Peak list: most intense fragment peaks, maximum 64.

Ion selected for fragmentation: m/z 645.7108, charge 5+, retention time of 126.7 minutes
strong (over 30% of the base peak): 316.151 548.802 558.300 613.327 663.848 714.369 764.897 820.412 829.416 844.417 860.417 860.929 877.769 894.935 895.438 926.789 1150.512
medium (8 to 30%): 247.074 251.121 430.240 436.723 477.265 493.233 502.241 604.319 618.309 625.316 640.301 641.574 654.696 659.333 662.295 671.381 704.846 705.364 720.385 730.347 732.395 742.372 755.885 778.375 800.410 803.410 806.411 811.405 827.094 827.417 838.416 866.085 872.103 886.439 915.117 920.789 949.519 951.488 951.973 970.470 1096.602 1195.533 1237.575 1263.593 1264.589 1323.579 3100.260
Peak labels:
  477.27 y(4)
  720.39 y(6) +KD
  949.52 y(8) +TK
  1096.60 y(9) +F
  548.80 y(9)(2+)
  613.33 y(10)(2+) +E
  663.85 y(11)(2+) +T
  714.37 y(12)(2+) +T
  764.90 y(13)(2+) +T
  829.42 y(14)(2+) +E
  894.94 y(15)(2+) +M
  951.49 y(16)(2+) +L
  877.77 y(22)(3+)
  926.79 y(23)(3+) +F
  970.47 y(24)(3+) +M
  316.15 b(3) +VTD
  1195.53 b(10)
  1323.58 b(11) +Q
  662.30 b(11)(2+)
  604.32 y(10)-H2O(2+)
  705.36 y(12)-H2O(2+)
  755.89 y(13)-H2O(2+)
  820.41 y(14)-H2O(2+)
  886.44 y(15)-NH3(2+)
  247.07 int. DM
  895.44 y(15)(2+) 13C
Proposed peptides:
1. VTDMFTDQEKQLMETTTEFTKKDTQTK (0.99)
Mods: none; Theoretical neutral mass: 3223.5265 Da; Precursor error: -2.7 ppm; Share of listed intensity explained: 52%; Bond coverage: 15 of 26; From protein: Coiled-coil domain-containing protein 90B, mitochondrial (CCDC90B, Q9GZT6)

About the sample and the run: Organisms in this study: Homo sapiens and Mus musculus. Digestion was done with trypsin. The spectra were recorded on Q Exactive.